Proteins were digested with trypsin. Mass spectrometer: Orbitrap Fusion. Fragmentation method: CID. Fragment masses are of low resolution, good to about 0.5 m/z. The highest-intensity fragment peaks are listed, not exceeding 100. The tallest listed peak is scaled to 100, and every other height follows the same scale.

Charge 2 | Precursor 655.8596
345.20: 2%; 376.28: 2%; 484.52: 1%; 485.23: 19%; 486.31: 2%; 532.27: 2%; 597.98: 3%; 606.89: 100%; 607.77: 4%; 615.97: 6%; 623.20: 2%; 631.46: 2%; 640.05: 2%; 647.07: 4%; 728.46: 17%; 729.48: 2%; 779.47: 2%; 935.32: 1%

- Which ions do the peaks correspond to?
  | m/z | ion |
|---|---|
| 376.28 | y1 +K[+229.1629] |
| 532.27 | y3 +GV |
| 728.46 | y5 +PV |
| 345.20 | b1 +[+229.1629]-D |
| 485.23 | b3-H3PO4 |
| 606.89 | precursor-H3PO4(2+) |
| 647.07 | precursor-H2O(2+) |
| 486.31 | b3-H3PO4 13C |
| 729.48 | y5 13C |

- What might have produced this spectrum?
  [+229.1629]-DAS[+79.9663]PVGVK[+229.1629] 99%

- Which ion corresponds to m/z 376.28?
  Ion y1 is the peak at m/z 376.28: the last residue (K), charge 1+.